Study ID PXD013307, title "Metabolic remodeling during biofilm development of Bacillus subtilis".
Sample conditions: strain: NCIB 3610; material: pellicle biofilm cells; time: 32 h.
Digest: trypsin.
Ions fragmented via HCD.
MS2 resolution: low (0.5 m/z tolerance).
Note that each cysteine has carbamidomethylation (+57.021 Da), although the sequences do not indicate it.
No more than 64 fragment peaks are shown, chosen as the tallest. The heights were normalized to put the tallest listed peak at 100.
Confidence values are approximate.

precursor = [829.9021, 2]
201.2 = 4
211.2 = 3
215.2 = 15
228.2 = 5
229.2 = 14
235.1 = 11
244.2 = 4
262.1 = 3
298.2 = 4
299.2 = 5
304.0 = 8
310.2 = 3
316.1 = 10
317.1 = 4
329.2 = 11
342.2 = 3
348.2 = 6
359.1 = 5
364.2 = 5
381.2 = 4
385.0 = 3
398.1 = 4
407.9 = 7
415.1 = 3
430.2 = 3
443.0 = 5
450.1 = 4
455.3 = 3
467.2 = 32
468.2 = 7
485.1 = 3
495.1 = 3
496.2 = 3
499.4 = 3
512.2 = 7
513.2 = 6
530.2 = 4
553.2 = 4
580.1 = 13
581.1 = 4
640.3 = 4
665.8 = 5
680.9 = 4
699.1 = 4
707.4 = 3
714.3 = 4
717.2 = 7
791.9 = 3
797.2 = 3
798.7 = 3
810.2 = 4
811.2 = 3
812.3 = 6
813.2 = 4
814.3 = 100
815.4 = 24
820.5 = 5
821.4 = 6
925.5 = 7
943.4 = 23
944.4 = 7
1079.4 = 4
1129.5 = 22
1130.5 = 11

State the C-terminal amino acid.
R = arginine.

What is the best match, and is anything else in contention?
TLNNSWEPHIYER
P(correct): 0.99

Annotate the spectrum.
ion	m/z
b2	215.2
y2	304.0
b3	329.2
a4	415.1
b4	443.0
y3-NH3	450.1
y3	467.2
y3 isotope	468.2
b5-H2O	512.2
b5	530.2
y4	580.1
y4 isotope	581.1
y5	717.2
y6	814.3
y6 isotope	815.4
y7	943.4
y7 isotope	944.4
b9	1079.4
y8	1129.5
y8 isotope	1130.5

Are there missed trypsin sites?
No missed sites.